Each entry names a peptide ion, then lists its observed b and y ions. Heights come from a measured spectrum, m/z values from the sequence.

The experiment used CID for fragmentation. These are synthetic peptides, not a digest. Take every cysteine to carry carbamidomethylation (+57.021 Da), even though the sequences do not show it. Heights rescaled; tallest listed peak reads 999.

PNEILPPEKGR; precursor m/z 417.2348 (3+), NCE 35
-----
- 175.119; 16 (y1)
- 180.621; 12 (y3(2+))
- 212.103; 116 (b2)
- 232.140; 19 (y2)
- 245.143; 18 (y4(2+))
- 293.669; 52 (y5(2+))
- 341.146; 102 (b3)
- 342.195; 999 (y6(2+))
- 360.235; 79 (y3)
- 398.737; 485 (y7(2+))
- 454.230; 113 (b4)
- 455.279; 107 (y8(2+))
- 489.278; 52 (y4)
- 519.801; 463 (y9(2+))
- 538.293; 3 (b10(2+))
- 567.314; 193 (b5)
- 576.822; 318 (y10(2+))
- 586.331; 268 (y5)
- 664.366; 15 (b6)
- 683.383; 194 (y6)
- 761.419; 1 (b7)
- 796.468; 22 (y7)
- 890.462; 4 (b8)
- 909.552; 7 (y8)
-----

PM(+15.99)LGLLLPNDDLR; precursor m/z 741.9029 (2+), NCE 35
-----
- 245.095; 75 (b2)
- 288.203; 72 (y2)
- 358.180; 82 (b3)
- 365.180; 1 (y6(2+))
- 403.230; 58 (y3)
- 415.201; 44 (b4)
- 478.264; 5 (y8(2+))
- 518.257; 17 (y4)
- 528.285; 140 (b5)
- 563.317; 3 (y10(2+))
- 619.859; 14 (y11(2+))
- 632.300; 25 (y5)
- 641.369; 349 (b6)
- 693.376; 12 (y12(2+))
- 729.353; 999 (y6)
- 754.453; 240 (b7)
- 842.437; 552 (y7)
- 851.506; 10 (b8)
- 955.521; 409 (y8)
- 965.549; 7 (b9)
- 1068.605; 68 (y9)
- 1080.576; 45 (b10)
- 1125.626; 151 (y10)
- 1195.603; 81 (b11)
- 1238.710; 206 (y11)
- 1308.687; 11 (b12)
- 1385.746; 4 (y12)
-----

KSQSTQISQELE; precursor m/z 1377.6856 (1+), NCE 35
-----
- 431.225; 13 (b4)
- 518.246; 12 (y4)
- 532.273; 19 (b5)
- 605.278; 10 (y5)
- 660.331; 75 (b6)
- 718.362; 16 (y6)
- 773.415; 332 (b7)
- 846.420; 19 (y7)
- 860.447; 113 (b8)
- 947.468; 19 (y8)
- 988.506; 217 (b9)
- 1034.500; 23 (y9)
- 1117.548; 485 (b10)
- 1162.559; 32 (y10)
- 1230.632; 999 (b11)
- 1249.591; 138 (y11)
-----

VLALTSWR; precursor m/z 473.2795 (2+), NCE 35
-----
- 175.119; 11 (y1)
- 213.160; 351 (b2)
- 275.143; 1 (y4(2+))
- 284.197; 190 (b3)
- 361.198; 40 (y2)
- 367.203; 29 (y6(2+))
- 397.281; 167 (b4)
- 423.745; 23 (y7(2+))
- 448.230; 154 (y3)
- 498.329; 61 (b5)
- 549.278; 426 (y4)
- 585.361; 20 (b6)
- 662.362; 225 (y5)
- 733.399; 999 (y6)
- 771.440; 7 (b7)
- 846.483; 27 (y7)
-----

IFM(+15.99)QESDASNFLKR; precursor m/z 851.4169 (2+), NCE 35
-----
- 261.160; 37 (b2)
- 303.214; 73 (y2)
- 408.195; 30 (b3)
- 416.298; 74 (y3)
- 418.243; 18 (y7(2+))
- 519.272; 24 (y9(2+))
- 536.254; 55 (b4)
- 563.366; 88 (y4)
- 583.794; 38 (y10(2+))
- 647.823; 150 (y11(2+))
- 665.296; 141 (b5)
- 677.409; 196 (y5)
- 721.341; 663 (y12(2+))
- 752.328; 44 (b6)
- 764.361; 334 (b13(2+))
- 764.441; 334 (y6)
- 794.875; 231 (y13(2+))
- 835.478; 999 (y7)
- 867.355; 120 (b7)
- 938.392; 41 (b8)
- 950.505; 243 (y8)
- 1025.424; 14 (b9)
- 1037.537; 731 (y9)
- 1139.467; 39 (b10)
- 1166.580; 303 (y10)
- 1286.536; 80 (b11)
- 1294.639; 205 (y11)
- 1399.620; 47 (b12)
- 1441.674; 62 (y12)
- 1527.715; 26 (b13)
-----

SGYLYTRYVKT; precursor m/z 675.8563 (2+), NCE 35
-----
- 248.160; 52 (y2)
- 308.124; 142 (b3)
- 347.229; 33 (y3)
- 384.224; 12 (y6(2+))
- 421.208; 69 (b4)
- 421.214; 69 (b7(2+))
- 465.756; 26 (y7(2+))
- 510.292; 12 (y4)
- 522.298; 77 (y8(2+))
- 552.280; 51 (b9(2+))
- 584.271; 50 (b5)
- 603.830; 35 (y9(2+))
- 616.327; 590 (b10(2+))
- 632.340; 99 (y10(2+))
- 666.393; 999 (y5)
- 685.319; 3 (b6)
- 767.441; 151 (y6)
- 841.420; 61 (b7)
- 930.504; 201 (y7)
- 1004.484; 111 (b8)
- 1043.588; 55 (y8)
- 1103.552; 695 (b9)
- 1206.652; 5 (y9)
- 1231.647; 9 (b10)
-----

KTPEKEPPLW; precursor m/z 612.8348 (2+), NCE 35
-----
- 205.097; 34 (y1)
- 230.150; 120 (b2)
- 318.181; 12 (y2)
- 327.203; 2 (b3)
- 357.195; 2 (b6(2+))
- 385.216; 1 (y6(2+))
- 415.234; 38 (y3)
- 454.248; 8 (b8(2+))
- 456.245; 30 (b4)
- 498.263; 419 (y8(2+))
- 510.790; 227 (b9(2+))
- 512.287; 411 (y4)
- 548.787; 342 (y9(2+))
- 584.340; 85 (b5)
- 641.329; 16 (y5)
- 713.383; 102 (b6)
- 769.424; 51 (y6)
- 810.436; 15 (b7)
- 898.467; 29 (y7)
- 907.488; 7 (b8)
- 995.520; 999 (y8)
- 1020.572; 64 (b9)
- 1096.567; 210 (y9)
-----

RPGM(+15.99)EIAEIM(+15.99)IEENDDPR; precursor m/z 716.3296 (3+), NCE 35
-----
- 254.161; 36 (b2)
- 272.172; 537 (y2)
- 294.134; 16 (b5(2+))
- 311.183; 20 (b3)
- 373.159; 29 (y6(2+))
- 386.195; 21 (b7(2+))
- 387.199; 195 (y3)
- 450.716; 112 (b8(2+))
- 458.218; 74 (b4)
- 494.223; 84 (y8(2+))
- 502.226; 157 (y4)
- 507.258; 277 (b9(2+))
- 567.740; 148 (y9(2+))
- 580.776; 794 (b10(2+))
- 587.261; 75 (b5)
- 616.269; 307 (y5)
- 624.282; 243 (y10(2+))
- 637.318; 615 (b11(2+))
- 700.345; 260 (b6)
- 701.839; 657 (b12(2+))
- 745.311; 256 (y6)
- 766.360; 307 (b13(2+))
- 771.382; 87 (b7)
- 823.382; 148 (b14(2+))
- 845.385; 59 (y14(2+))
- 874.354; 419 (y7)
- 880.895; 216 (b15(2+))
- 900.424; 156 (b8)
- 938.409; 999 (b16(2+))
- 947.414; 164 (y16(2+))
- 986.935; 76 (b17(2+))
- 987.438; 386 (y8)
- 995.940; 46 (y17(2+))
- 1013.508; 135 (b9)
- 1134.473; 82 (y9)
- 1160.544; 113 (b10)
- 1247.557; 9 (y10)
- 1273.628; 43 (b11)
- 1402.671; 9 (b12)
- 1531.713; 6 (b13)
-----

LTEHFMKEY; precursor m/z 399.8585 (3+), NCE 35
-----
- 182.081; 28 (y1)
- 215.139; 60 (b2)
- 220.113; 1 (y3(2+))
- 241.124; 10 (b4(2+))
- 285.633; 3 (y4(2+))
- 311.124; 7 (y2)
- 314.658; 8 (b5(2+))
- 344.182; 3 (b3)
- 359.167; 66 (y5(2+))
- 380.178; 6 (b6(2+))
- 427.697; 73 (y6(2+))
- 439.219; 15 (y3)
- 444.226; 2 (b7(2+))
- 481.241; 18 (b4)
- 492.218; 439 (y7(2+))
- 508.747; 25 (b8(2+))
- 542.742; 999 (y8(2+))
- 570.259; 29 (y4)
- 628.309; 1 (b5)
- 717.328; 25 (y5)
- 759.349; 2 (b6)
- 854.387; 5 (y6)
- 887.444; 1 (b7)
- 983.429; 1 (y7)
-----

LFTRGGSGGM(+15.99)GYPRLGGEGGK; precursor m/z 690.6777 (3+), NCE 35
-----
- 204.134; 13 (y2)
- 224.114; 16 (y5(2+))
- 261.156; 255 (y3)
- 261.160; 255 (b2)
- 288.169; 23 (b5(2+))
- 309.166; 22 (y7(2+))
- 360.195; 17 (b7(2+))
- 362.207; 13 (b3)
- 387.217; 45 (y8(2+))
- 390.198; 37 (y4)
- 417.217; 25 (b9(2+))
- 435.743; 109 (y9(2+))
- 447.220; 65 (y5)
- 504.241; 105 (y6)
- 517.275; 143 (y10(2+))
- 518.309; 132 (b4)
- 519.245; 114 (b11(2+))
- 545.786; 122 (y11(2+))
- 575.330; 106 (b5)
- 617.325; 104 (y7)
- 619.303; 128 (y12(2+))
- 632.352; 133 (b6)
- 647.814; 142 (y13(2+))
- 676.325; 150 (y14(2+))
- 719.383; 27 (b7)
- 727.354; 84 (b14(2+))
- 748.352; 50 (y16(2+))
- 773.426; 44 (y8)
- 776.405; 181 (b8)
- 776.862; 181 (y17(2+))
- 812.407; 34 (b16(2+))
- 833.426; 92 (b9)
- 840.917; 62 (b17(2+))
- 854.913; 48 (y18(2+))
- 870.479; 352 (y9)
- 905.437; 999 (y19(2+))
- 905.439; 999 (b18(2+))
- 933.949; 277 (b19(2+))
- 962.460; 519 (b20(2+))
- 978.971; 38 (y20(2+))
- 980.462; 81 (b10)
- 1033.542; 36 (y10)
- 1037.483; 123 (b11)
- 1090.564; 62 (y11)
- 1200.547; 37 (b12)
- 1438.674; 4 (y15)
-----

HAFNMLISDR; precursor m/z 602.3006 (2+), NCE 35
-----
- 175.119; 41 (y1)
- 209.103; 246 (b2)
- 290.146; 15 (y2)
- 301.131; 16 (b5(2+))
- 302.177; 9 (y5(2+))
- 356.172; 33 (b3)
- 377.178; 89 (y3)
- 414.215; 23 (b7(2+))
- 424.718; 12 (y7(2+))
- 470.215; 107 (b4)
- 490.262; 120 (y4)
- 498.253; 26 (y8(2+))
- 515.245; 42 (b9(2+))
- 714.339; 92 (b6)
- 734.387; 96 (y6)
- 827.423; 106 (b7)
- 848.429; 309 (y7)
- 914.455; 20 (b8)
- 995.498; 999 (y8)
- 1029.482; 125 (b9)
- 1066.535; 300 (y9)
-----

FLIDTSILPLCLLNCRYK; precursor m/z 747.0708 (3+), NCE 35
-----
- 261.160; 56 (b2)
- 310.176; 1 (y2)
- 370.679; 1 (y5(2+))
- 374.244; 19 (b3)
- 427.221; 1 (y6(2+))
- 466.277; 1 (y3)
- 489.271; 20 (b4)
- 563.778; 2 (y8(2+))
- 590.318; 21 (b5)
- 620.320; 3 (y9(2+))
- 626.308; 3 (y4)
- 668.847; 54 (y10(2+))
- 677.350; 20 (b6)
- 725.389; 145 (y11(2+))
- 740.351; 2 (y5)
- 781.931; 122 (y12(2+))
- 790.435; 12 (b7)
- 825.447; 171 (y13(2+))
- 853.435; 4 (y6)
- 875.971; 185 (y14(2+))
- 903.519; 8 (b8)
- 933.484; 514 (y15(2+))
- 965.518; 4 (b16(2+))
- 966.519; 3 (y7)
- 990.026; 999 (y16(2+))
- 1000.571; 5 (b9)
- 1046.568; 13 (y17(2+))
- 1047.050; 15 (b17(2+))
- 1113.655; 1 (b10)
- 1126.550; 1 (y8)
- 1239.634; 1 (y9)
- 1273.686; 1 (b11)
- 1336.686; 2 (y10)
- 1386.770; 1 (b12)
- 1449.771; 1 (y11)
- 1499.854; 1 (b13)
- 1562.854; 1 (y12)
-----

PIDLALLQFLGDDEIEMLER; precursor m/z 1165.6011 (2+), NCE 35
-----
- 326.171; 10 (b3)
- 417.246; 41 (y3)
- 439.255; 44 (b4)
- 510.292; 88 (b5)
- 548.286; 89 (y4)
- 623.376; 191 (b6)
- 660.311; 26 (y11(2+))
- 677.329; 175 (y5)
- 736.460; 199 (b7)
- 790.413; 87 (y6)
- 797.875; 14 (y13(2+))
- 854.417; 148 (y14(2+))
- 864.519; 202 (b8)
- 910.959; 28 (y15(2+))
- 919.455; 116 (y7)
- 946.477; 28 (y16(2+))
- 1003.019; 48 (y17(2+))
- 1011.587; 272 (b9)
- 1034.482; 237 (y8)
- 1060.533; 31 (y18(2+))
- 1124.671; 412 (b10)
- 1149.509; 269 (y9)
- 1181.693; 20 (b11)
- 1206.531; 999 (y10)
- 1296.720; 65 (b12)
- 1319.615; 312 (y11)
- 1411.747; 42 (b13)
- 1466.683; 368 (y12)
- 1540.789; 31 (b14)
- 1594.742; 269 (y13)
- 1653.873; 96 (b15)
- 1707.826; 165 (y14)
- 1782.916; 47 (b16)
- 1820.910; 73 (y15)
- 1891.947; 37 (y16)
- 1913.957; 64 (b17)
-----